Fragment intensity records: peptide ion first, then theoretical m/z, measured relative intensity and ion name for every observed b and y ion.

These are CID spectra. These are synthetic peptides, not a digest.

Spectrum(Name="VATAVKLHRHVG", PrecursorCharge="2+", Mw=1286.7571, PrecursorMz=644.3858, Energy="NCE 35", msms=[(606.87, 100, "b11^2+"), (557.34, 36, "b10^2+"), (605.33, 35, "y5"), (846.51, 35, "y7"), (718.41, 34, "y6"), (468.27, 18, "y4"), (594.85, 17, "y11^2+"), (559.33, 14, "y10^2+"), (976.61, 14, "b9"), (508.81, 11, "y9^2+"), (423.76, 10, "y7^2+"), (683.45, 10, "b7"), (820.50, 9, "b8"), (343.20, 8, "b4"), (945.57, 8, "y8"), (442.27, 7, "b5"), (473.29, 7, "y8^2+"), (570.36, 7, "b6"), (312.17, 6, "y3"), (272.16, 3, "b3"), (1113.66, 3, "b10"), (488.81, 2, "b9^2+"), (1016.61, 2, "y9"), (410.76, 1, "b8^2+"), (1117.66, 1, "y10")])

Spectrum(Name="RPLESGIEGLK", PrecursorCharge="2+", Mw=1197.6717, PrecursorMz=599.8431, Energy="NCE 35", msms=[(882.47, 100, "b8"), (1052.57, 96, "b10"), (939.49, 78, "b9"), (317.22, 49, "y3"), (1042.58, 39, "y10"), (753.43, 35, "b7"), (496.29, 27, "b4"), (703.40, 25, "y7"), (583.32, 22, "b5"), (470.25, 20, "b9^2+"), (446.26, 16, "y4"), (526.79, 16, "b10^2+"), (640.34, 12, "b6"), (260.20, 10, "y2"), (945.53, 10, "y9"), (254.16, 8, "b2"), (441.74, 6, "b8^2+"), (521.79, 6, "y10^2+"), (559.34, 6, "y5"), (616.37, 6, "y6"), (308.69, 4, "y6^2+"), (367.25, 4, "b3"), (377.22, 4, "b7^2+"), (473.27, 4, "y9^2+"), (832.44, 4, "y8")])

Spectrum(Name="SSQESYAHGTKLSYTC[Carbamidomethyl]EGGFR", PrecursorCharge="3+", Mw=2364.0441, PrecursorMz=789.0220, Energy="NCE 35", msms=[(725.30, 100, "y6"), (967.45, 83, "y17^2+"), (1031.97, 72, "y18^2+"), (1076.45, 51, "y9"), (826.35, 44, "y7"), (738.35, 42, "y13^2+"), (923.93, 38, "y16^2+"), (989.41, 36, "y8"), (842.40, 35, "y15^2+"), (495.21, 31, "y8^2+"), (806.88, 30, "y14^2+"), (770.36, 28, "b14^2+"), (645.31, 27, "b12^2+"), (688.83, 21, "b13^2+"), (1189.53, 21, "y10"), (1096.00, 19, "y19^2+"), (659.32, 18, "y11^2+"), (436.23, 15, "y4"), (753.30, 15, "b7"), (1048.43, 14, "b10"), (890.36, 12, "b8"), (1376.64, 11, "b13"), (565.27, 9, "y5"), (965.42, 9, "b17^2+"), (432.17, 8, "b4"), (682.27, 8, "b6"), (709.84, 6, "y12^2+"), (947.39, 6, "b9"), (595.27, 5, "y10^2+"), (1176.53, 5, "b11"), (519.20, 4, "b5"), (820.88, 4, "b15^2+"), (900.90, 4, "b16^2+"), (379.21, 3, "y3"), (538.73, 3, "y9^2+"), (588.77, 3, "b11^2+"), (993.93, 3, "b18^2+"), (1022.44, 3, "b19^2+"), (1475.69, 3, "y13"), (303.13, 2, "b3"), (322.19, 2, "y2"), (413.68, 2, "y7^2+"), (445.69, 2, "b8^2+"), (474.20, 2, "b9^2+"), (524.72, 2, "b10^2+"), (1139.51, 2, "y20^2+"), (1317.63, 1, "y11"), (1418.67, 1, "y12")])

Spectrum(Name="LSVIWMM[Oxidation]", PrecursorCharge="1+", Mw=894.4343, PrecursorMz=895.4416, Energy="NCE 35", msms=[(599.36, 100, "b5"), (483.17, 93, "y3"), (730.40, 49, "b6"), (596.26, 37, "y4"), (297.09, 19, "y2"), (695.33, 16, "y5"), (300.19, 10, "b3"), (413.28, 10, "b4"), (782.36, 6, "y6")])